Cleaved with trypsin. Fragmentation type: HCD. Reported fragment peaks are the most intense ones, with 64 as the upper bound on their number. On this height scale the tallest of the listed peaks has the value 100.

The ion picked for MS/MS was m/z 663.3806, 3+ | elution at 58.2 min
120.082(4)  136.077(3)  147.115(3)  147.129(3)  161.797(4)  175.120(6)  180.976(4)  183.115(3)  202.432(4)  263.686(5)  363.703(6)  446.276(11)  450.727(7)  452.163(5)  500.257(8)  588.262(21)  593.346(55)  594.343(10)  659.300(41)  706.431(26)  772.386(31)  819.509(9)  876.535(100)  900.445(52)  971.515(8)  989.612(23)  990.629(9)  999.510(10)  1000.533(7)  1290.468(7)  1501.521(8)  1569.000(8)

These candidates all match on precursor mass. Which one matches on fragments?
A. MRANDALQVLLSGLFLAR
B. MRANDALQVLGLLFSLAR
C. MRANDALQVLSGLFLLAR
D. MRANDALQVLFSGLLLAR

B - MRANDALQVLGLLFSLAR. The matched b and y ions number 10 for A, 14 for B, 10 for C and 10 for D.

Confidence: very strong, 99%
Fragment assignments:
120.082  F immonium
175.120  y1
446.276  y4
450.727  b8²⁺
500.257  b9²⁺
588.262  b5
593.346  y5
659.300  b6
706.431  y6
772.386  b7
819.509  y7
876.535  y8
900.445  b8
971.515  a9
989.612  y9
999.510  b9